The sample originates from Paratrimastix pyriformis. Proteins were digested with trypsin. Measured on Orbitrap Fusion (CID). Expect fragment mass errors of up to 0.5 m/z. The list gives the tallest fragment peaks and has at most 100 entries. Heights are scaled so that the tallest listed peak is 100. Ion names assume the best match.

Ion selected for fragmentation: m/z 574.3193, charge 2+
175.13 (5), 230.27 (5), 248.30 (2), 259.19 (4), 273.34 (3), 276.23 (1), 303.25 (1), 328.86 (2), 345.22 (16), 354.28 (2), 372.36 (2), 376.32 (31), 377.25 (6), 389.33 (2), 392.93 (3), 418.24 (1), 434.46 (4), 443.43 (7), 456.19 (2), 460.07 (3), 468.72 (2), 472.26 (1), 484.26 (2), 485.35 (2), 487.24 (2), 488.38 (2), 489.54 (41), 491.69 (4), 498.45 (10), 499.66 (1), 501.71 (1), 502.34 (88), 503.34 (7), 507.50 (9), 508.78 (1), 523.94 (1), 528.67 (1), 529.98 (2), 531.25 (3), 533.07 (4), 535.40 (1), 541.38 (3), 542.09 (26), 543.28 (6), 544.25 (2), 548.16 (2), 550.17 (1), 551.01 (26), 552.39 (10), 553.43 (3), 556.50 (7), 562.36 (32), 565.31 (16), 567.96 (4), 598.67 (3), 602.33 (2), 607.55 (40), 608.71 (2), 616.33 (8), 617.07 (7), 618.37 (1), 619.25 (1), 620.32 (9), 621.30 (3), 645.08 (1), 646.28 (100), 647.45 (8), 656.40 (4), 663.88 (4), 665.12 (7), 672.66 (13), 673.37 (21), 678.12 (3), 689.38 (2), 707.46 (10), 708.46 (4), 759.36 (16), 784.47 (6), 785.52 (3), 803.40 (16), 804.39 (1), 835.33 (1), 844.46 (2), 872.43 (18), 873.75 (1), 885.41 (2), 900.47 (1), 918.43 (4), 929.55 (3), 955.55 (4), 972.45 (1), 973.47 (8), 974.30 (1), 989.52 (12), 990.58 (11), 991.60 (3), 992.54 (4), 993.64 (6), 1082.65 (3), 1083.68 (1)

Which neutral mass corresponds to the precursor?
By the relation M = (m/z − 1.00728) × 2, M is 1146.624 Da.

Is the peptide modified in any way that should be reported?
Yes. On the peptide: a TMT 6/10/11-plex tag on the N-terminus.

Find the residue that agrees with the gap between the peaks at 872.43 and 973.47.
For a gap of 101.04, the match is threonine (T), with residue mass 101.05.

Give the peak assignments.
175.13,y1+
259.19,y2-NH3+
345.22,b1+
502.34,y4+
531.25,b2+
565.31,parent-H2O++
646.28,b3+
647.45,b3+ isotope
759.36,b4+
803.40,y6+
804.39,y6+ isotope
872.43,b5+
955.55,b6-H2O+
973.47,b6+
974.30,b6+ isotope

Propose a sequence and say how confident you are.
(+229.16)-DWDLLTR - almost certain

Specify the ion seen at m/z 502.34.
The peak at m/z 502.34 is y4+: the last 4 residues (LLTR), charge 1+.

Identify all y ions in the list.
y1, y4 and y6.

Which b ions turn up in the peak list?
b1, b2, b3, b4, b5 and b6.